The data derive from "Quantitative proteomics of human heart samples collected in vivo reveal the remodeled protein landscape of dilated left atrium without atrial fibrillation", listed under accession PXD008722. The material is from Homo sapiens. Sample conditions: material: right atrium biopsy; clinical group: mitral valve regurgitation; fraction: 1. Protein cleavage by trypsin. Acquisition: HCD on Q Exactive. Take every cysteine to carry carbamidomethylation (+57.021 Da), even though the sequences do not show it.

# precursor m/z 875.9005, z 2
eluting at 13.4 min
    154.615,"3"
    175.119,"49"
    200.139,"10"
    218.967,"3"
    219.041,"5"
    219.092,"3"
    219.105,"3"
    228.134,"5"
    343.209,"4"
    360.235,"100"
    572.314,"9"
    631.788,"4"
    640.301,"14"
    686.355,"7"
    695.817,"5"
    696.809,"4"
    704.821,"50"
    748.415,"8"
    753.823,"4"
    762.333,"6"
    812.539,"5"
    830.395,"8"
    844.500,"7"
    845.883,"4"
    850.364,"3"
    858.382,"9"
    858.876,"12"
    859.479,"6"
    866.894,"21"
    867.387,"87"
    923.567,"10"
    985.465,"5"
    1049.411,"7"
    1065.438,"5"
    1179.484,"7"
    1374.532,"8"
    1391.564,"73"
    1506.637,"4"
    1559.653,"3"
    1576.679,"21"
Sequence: NLDENYCRNPDGKR - 99%
Formula: C70H111N25O26S
Intensity explained: 83%
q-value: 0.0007
From protein: Plasminogen (PLG, P00747)
Position in protein: 318-331
Interpreted peaks: 175.119 is y1+; 200.139 is a2+; 228.134 is b2+; 343.209 is y3-NH3+; 360.235 is y3+; 572.314 is y5+; 631.788 is y10-NH3++; 640.301 is y10++; 686.355 is y6+; 695.817 is y11-H2O++; 704.821 is y11++; 753.823 is y12-NH3++; 762.333 is y12++; 866.894 is parent-H2O++; 867.387 is parent-NH3++; 985.465 is y8-NH3+; 1065.438 is b8+; 1179.484 is b9+; 1374.532 is b11-NH3+; 1391.564 is b11+; 1506.637 is y12-NH3+; 1559.653 is b13-NH3+; 1576.679 is b13+